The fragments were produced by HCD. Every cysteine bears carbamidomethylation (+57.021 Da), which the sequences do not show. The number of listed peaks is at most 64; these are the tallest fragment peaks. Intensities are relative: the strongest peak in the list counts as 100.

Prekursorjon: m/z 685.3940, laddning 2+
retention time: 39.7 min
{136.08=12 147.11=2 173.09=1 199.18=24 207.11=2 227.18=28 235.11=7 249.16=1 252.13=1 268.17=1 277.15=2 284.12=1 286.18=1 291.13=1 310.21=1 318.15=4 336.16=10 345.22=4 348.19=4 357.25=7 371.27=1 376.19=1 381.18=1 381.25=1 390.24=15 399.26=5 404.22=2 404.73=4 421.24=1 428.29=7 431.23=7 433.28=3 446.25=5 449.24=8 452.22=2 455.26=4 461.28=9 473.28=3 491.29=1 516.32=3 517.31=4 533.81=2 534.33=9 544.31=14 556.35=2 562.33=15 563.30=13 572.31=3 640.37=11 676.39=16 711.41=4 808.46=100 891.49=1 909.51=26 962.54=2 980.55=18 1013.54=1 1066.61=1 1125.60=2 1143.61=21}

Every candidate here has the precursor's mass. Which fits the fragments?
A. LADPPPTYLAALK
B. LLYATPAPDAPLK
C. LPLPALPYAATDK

Option B: LLYATPAPDAPLK. The b and y ions that match come to 2 for A, 17 for B and 1 for C.

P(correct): 99%
Fragment ions:
imm Y 136.08
y1 147.11
int AT 173.09
a2 199.18
int YA-CO 207.11
b2 227.18
int YA 235.11
int LY-CO 249.16
int LY 277.15
int APD 284.12
int YAT-H2O 318.15
int YAT 336.16
int LYA 348.19
y3 357.25
int PAPD 381.18
b3 390.24
y8 2+ 404.73
y4 428.29
a4 433.28
y9-H2O 2+ 446.25
int LYAT 449.24
int PAPDA 452.22
y9 2+ 455.26
b4 461.28
a5 534.33
b5-H2O 544.31
b5 562.33
y11-H2O 2+ 563.30
y11 2+ 572.31
y6 640.37
parent-H2O 2+ 676.39
y7 711.41
y8 808.46
y9-H2O 891.49
y9 909.51
y10-H2O 962.54
y10 980.55
b10 1013.54
y11-H2O 1125.60
y11 1143.61